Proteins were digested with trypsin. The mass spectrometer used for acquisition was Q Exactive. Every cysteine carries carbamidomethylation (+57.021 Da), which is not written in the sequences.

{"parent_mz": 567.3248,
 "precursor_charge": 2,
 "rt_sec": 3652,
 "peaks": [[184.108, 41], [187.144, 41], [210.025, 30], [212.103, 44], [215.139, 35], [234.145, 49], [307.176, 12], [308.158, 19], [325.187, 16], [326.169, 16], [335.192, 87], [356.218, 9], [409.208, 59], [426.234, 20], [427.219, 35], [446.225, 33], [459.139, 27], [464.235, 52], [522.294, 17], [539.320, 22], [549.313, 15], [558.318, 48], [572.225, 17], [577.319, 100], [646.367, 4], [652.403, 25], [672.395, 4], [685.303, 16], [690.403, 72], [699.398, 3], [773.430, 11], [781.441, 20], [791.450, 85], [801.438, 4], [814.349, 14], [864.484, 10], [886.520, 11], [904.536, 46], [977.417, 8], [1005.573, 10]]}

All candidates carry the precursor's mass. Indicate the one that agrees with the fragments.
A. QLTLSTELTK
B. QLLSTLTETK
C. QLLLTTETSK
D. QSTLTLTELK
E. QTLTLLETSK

The answer is QTLTLLETSK, option E.

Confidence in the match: 0.99
Assigned peaks: 187.144 = internal TL-CO | 212.103 = b2-H2O | 215.139 = internal TL | 234.145 = y2 | 325.187 = b3-H2O | 326.169 = b3-NH3 | 335.192 = y3 | 356.218 = internal LLE | 426.234 = b4-H2O | 427.219 = b4-NH3 | 446.225 = y4-H2O | 464.235 = y4 | 539.320 = b5-H2O | 558.318 = precursor-H2O++ | 577.319 = y5 | 652.403 = b6-H2O | 672.395 = y6-H2O | 690.403 = y6 | 781.441 = b7-H2O | 791.450 = y7 | 886.520 = y8-H2O | 904.536 = y8 | 1005.573 = y9